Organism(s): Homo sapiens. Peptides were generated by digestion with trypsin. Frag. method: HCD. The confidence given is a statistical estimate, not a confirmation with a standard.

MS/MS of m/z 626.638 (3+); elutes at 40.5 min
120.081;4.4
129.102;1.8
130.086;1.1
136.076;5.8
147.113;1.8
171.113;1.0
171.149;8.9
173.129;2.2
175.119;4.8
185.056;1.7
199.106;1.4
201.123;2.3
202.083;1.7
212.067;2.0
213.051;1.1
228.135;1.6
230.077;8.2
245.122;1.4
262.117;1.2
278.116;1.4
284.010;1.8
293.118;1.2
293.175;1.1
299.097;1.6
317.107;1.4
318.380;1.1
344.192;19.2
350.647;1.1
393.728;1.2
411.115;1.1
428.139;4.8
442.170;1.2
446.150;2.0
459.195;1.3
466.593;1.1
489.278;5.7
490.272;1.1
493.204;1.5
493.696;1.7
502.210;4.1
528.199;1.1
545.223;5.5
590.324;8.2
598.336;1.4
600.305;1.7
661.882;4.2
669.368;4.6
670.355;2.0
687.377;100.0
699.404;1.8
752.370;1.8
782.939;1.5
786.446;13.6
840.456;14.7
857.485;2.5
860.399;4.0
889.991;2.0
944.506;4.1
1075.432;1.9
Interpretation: DNSEVQFNSAVPTNLSR
Certainty: secure, 99%
Runners-up: none
PTMs: none; Calculated monoisotopic mass: 1876.8915 Da; Share of listed intensity explained: 79%; Backbone bonds with an ion: 11 of 16; Taxon: Homo sapiens; Observed mass: 1876.892 Da
Peaks accounted for: 175.119 is y(1)+, 489.278 is y(4)+, 590.324 is y(5)+, 687.377 is y(6)+, 344.192 is y(6)++, 786.446 is y(7)+, 393.728 is y(7)++, 857.485 is y(8)+, 944.506 is y(9)+, 230.077 is b(2)+, 317.107 is b(3)+, 446.150 is b(4)+, 545.223 is b(5)+, 245.122 is y(2)-NH3+, 669.368 is y(6)-H2O+, 670.355 is y(6)-NH3+, 840.456 is y(8)-NH3+, 212.067 is b(2)-H2O+, 213.051 is b(2)-NH3+, 299.097 is b(3)-H2O+, 428.139 is b(4)-H2O+, 528.199 is b(5)-NH3+, 1075.432 is b(10)-NH3+, 202.083 is a(2)+, 171.113 is AV internal, 173.129 is LS-CO internal, 199.106 is PT internal, 201.123 is LS internal, 228.135 is VQ internal, 262.117 is FN internal, 120.081 is Imm-F